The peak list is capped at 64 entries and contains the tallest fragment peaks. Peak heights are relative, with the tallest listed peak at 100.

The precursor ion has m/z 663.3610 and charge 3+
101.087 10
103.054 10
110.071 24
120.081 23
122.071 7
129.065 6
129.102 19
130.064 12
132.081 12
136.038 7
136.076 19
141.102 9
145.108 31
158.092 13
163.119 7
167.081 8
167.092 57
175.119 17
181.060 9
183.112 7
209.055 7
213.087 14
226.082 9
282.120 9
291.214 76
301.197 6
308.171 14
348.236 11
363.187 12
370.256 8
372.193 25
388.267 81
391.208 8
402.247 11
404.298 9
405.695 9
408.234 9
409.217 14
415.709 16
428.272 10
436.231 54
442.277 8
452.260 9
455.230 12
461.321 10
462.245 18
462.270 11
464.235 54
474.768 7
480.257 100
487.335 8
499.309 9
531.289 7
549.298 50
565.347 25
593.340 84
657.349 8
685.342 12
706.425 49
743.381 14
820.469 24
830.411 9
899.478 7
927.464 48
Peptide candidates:
1) [+144.1021]-YTAILNQIPSH[+57.0215]SSSIR (prob. 0.90)
PTMs: an iTRAQ 4-plex tag on the N-terminus and carbamidomethylation on H11 | Chemical formula: C84[13C]3H142N25[15N]O27 | Monoisotopic mass: 1987.0609 Da | Share of listed intensity explained: 55% | Bonds covered: 12 of 15 | From protein: Collagen alpha-1(XIV) chain (COL14A1, Q05707) | Residues: 1635-1650 | Stretches of unproven order: Q7-I8, S13-I15
Assignments: [(175.12, "y1"), (462.27, "y4"), (549.30, "y5"), (743.38, "y6"), (372.19, "y6++"), (830.41, "y7"), (415.71, "y7++"), (927.46, "y8"), (464.24, "y8++"), (308.17, "b1"), (409.22, "b2"), (480.26, "b3"), (593.34, "b4"), (706.43, "b5"), (820.47, "b6"), (158.09, "y1-NH3"), (531.29, "y5-H2O"), (363.19, "y6-H2O++"), (455.23, "y8-H2O++"), (391.21, "b2-H2O"), (462.25, "b3-H2O"), (452.26, "a3"), (565.35, "a4"), (282.12, "internal SH[+57.0215]"), (110.07, "imm H"), (136.08, "imm Y"), (145.11, "tag ion")]

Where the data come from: Species of origin: Homo sapiens. Sample conditions: material: brain vessel tissue; groups in itraq mix: control and three intracranial aneurysm subgroups (pooled). The peptides result from digestion with trypsin. The instrument was LTQ Orbitrap, and the fragmentation method was HCD.